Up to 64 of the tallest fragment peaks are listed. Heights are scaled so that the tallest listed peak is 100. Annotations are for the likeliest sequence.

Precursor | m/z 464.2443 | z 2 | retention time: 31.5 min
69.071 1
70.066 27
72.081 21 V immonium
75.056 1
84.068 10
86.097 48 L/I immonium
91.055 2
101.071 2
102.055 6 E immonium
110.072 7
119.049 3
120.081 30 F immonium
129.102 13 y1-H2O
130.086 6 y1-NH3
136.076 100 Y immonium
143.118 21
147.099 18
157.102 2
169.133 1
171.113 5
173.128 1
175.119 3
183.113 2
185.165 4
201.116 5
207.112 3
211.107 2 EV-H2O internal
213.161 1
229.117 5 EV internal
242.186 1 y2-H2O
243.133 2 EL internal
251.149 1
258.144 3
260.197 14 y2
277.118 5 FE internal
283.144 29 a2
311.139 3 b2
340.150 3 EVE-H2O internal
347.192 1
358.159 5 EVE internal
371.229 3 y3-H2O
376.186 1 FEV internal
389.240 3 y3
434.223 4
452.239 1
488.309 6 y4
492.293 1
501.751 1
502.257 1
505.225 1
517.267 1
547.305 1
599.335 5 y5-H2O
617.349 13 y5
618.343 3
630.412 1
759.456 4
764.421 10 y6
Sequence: YFEVELK
Confidence: 0.80
Other candidates: YFEVEIK (prob. 0.15)

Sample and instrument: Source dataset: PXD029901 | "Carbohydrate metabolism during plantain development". Taxon: Musa AAB Group. Fruit pulp proteomes of two plantain banana cultivars were followed from bunch emergence to maturity to study starch and sugar synthesis and breakdown. Five plants per cultivar were sampled repeatedly, one fruit per plant, at successive weeks after bunch emergence (6 to 12 weeks analysed by proteomics), combined with metabolite quantification and flux modelling. Sample details: material: fruit pulp; extract: phenol extraction, ammonium acetate precipitation, tryptic digest. Proteolytic enzyme: trypsin. Data were collected on Q Exactive.